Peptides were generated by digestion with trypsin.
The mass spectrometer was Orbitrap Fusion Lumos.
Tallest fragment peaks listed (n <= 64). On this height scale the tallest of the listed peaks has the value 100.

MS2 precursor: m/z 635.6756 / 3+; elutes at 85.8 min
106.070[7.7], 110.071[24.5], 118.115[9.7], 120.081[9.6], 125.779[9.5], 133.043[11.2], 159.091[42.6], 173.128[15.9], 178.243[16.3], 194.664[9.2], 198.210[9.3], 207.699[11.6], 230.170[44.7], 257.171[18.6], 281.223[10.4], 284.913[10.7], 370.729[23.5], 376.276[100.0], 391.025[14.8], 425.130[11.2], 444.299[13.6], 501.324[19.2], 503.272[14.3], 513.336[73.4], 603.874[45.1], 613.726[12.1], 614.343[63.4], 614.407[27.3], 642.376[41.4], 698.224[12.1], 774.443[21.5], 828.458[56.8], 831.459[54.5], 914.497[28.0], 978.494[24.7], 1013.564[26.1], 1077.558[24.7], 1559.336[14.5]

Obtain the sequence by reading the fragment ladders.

Taking the precursor at m/z 635.6756 with its charge of 3+, we get a neutral mass of 1904.005 Da.

With water plus a proton (19.018) as the starting point, the y ladder from the C-terminus reads:
y1 376.276: +357.258 = K(+229.16)
y2 513.336: +137.060 = H
y3 642.376: +129.040 = E
y4 828.458: +186.082 = W
Subtract the last y ion from the whole peptide (MH+): 1076.55 = a gap of unknown composition

b series, N-terminal residue first, counted from a proton (1.007):
b2 444.299: +443.292 = a gap that fits L/I + T, after taking off the terminal +229.16 (order open)
b3 501.324: +57.025 = G
b4 614.407: +113.083 = L/I
b5 774.443: +160.036 = C(+57.02)
b6 831.459: +57.016 = G
b7 978.494: +147.035 = M(+15.99)
b8 1077.558: +99.064 = V

Together the steps give {443.292}GLC(+57.02)GM(+15.99)VWEHK(+229.16), with each open stretch written as its mass. L = Leu or Ile.

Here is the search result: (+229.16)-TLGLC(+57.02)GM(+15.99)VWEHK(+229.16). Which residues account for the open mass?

Gap 443.292 -> (+229.16)-TL (443.295)
Calculated mass 1904.005 Da; observed 1904.005 Da.

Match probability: 0.99
Fragment ions:
110.071	immonium H
133.043	immonium C(cam)
159.091	immonium W
230.170	whole tag
257.171	y_2++
376.276	y_1
444.299	b_2
501.324	b_3
513.336	y_2
614.343	precursor-CH4SO+++
614.407	b_4
642.376	y_3
774.443	b_5
828.458	y_4
831.459	b_6
914.497	b_7-CH4SO
978.494	b_7
1013.564	b_8-CH4SO
1077.558	b_8